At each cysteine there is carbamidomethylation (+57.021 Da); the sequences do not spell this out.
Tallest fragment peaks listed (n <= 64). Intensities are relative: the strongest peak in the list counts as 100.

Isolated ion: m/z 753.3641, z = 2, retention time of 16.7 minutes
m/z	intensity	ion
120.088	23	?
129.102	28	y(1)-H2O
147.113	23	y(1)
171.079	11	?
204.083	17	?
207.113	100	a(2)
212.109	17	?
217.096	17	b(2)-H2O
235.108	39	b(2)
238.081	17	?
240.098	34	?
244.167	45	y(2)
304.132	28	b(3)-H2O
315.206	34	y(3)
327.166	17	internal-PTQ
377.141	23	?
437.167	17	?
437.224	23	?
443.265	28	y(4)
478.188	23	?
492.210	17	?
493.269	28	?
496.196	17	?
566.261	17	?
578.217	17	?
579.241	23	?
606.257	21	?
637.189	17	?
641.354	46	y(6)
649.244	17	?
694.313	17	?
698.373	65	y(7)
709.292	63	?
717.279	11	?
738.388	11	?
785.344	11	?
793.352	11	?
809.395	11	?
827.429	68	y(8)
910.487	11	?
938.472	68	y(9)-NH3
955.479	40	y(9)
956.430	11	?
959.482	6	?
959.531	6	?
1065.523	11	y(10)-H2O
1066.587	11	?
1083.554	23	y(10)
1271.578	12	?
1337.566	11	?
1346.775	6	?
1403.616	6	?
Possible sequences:
  SFSTQQEGPTQAPK, near certain
PTMs: none | Elemental formula: C64H100N18O24 | Theoretical neutral mass: 1504.7158 Da | Intensity explained: 53% | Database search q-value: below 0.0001 | From protein: Leucine-rich repeat-containing protein 37 N-terminal domain-containing protein (A0A5F9DJC2) | Organism: Oryctolagus cuniculus | Precursor neutral mass: 1504.714 Da

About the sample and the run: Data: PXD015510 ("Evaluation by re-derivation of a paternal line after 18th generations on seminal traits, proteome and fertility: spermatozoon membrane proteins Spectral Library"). Sample species: Oryctolagus cuniculus cuniculus. Sample details: strain: paternal line R; material: spermatozoa. The peptides result from digestion with trypsin. Acquired on TripleTOF 5600.